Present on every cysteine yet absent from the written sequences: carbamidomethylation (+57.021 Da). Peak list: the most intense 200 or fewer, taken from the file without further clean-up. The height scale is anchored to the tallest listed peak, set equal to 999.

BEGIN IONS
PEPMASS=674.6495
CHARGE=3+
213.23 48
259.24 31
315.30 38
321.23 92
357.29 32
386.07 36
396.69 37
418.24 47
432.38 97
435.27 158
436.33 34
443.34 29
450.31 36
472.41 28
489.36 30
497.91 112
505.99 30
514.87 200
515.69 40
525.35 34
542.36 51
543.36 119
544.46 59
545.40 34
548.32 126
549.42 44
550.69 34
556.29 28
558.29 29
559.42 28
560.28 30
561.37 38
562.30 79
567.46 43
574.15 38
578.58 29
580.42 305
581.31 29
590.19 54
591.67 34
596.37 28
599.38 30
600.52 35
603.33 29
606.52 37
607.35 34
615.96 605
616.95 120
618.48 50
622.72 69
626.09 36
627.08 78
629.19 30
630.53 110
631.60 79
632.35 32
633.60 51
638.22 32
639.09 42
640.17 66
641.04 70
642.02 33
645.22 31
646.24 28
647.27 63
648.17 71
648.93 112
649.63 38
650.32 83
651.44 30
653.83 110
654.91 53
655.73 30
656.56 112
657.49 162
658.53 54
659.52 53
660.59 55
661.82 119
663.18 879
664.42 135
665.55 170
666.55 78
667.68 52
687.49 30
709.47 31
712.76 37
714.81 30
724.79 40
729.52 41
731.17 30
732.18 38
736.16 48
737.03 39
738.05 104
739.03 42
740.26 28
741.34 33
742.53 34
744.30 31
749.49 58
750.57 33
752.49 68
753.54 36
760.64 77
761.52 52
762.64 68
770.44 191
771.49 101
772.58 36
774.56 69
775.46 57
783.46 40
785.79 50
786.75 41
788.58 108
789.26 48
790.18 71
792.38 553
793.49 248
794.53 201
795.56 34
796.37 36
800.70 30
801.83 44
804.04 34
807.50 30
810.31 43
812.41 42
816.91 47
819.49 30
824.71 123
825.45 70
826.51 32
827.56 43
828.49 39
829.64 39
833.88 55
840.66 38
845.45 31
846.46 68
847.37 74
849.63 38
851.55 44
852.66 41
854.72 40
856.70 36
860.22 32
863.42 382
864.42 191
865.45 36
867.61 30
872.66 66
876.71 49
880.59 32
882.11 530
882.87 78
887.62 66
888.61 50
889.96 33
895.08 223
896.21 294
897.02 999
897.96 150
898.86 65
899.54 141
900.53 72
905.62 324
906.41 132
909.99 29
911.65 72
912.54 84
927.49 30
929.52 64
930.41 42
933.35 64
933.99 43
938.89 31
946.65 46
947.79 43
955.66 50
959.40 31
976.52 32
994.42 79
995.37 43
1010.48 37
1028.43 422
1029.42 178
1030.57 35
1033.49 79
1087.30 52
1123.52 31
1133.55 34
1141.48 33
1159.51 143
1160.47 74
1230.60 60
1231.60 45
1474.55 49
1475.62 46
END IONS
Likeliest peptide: LVGSGEGGIEEMAEDLNSSK, 99%
Elemental formula: C82H136N22O35S | Intensity explained: 39% | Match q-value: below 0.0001 | Measured neutral mass: 2020.927 Da
Peak annotations: y3+ (321.23), y4+ (435.27), y5+ (548.32), y6+ (663.18), y7+ (792.38), y8+ (863.42), y8++ (432.38), y9+ (994.42), y9++ (497.91), y10+ (1123.52), y18++ (905.62), b2+ (213.23), b4+ (357.29), b6+ (543.36), b9+ (770.44), b10+ (899.54), b11+ (1028.43), b11++ (514.87), b12+ (1159.51), b12++ (580.42), b13+ (1230.60), b13++ (615.96), b15+ (1474.55), b15++ (738.05), b18++ (895.08), y4+ isotope (436.33), y5+ isotope (549.42), b9+ isotope (771.49), y7+ isotope (793.49), y8+ isotope (864.42), b10+ isotope (900.53), y9+ isotope (995.37), b11+ isotope (1029.42), b12+ isotope (1160.47), b13+ isotope (1231.60), b15+ isotope (1475.62)

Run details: Species of origin: Magallana gigas. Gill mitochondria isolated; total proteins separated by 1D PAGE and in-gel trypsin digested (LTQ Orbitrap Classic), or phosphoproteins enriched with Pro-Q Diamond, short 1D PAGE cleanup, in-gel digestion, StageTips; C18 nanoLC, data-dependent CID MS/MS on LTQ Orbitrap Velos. Proteins were subjected to digestion with trypsin. Fragments were measured at unit resolution, so match them within 0.5 m/z.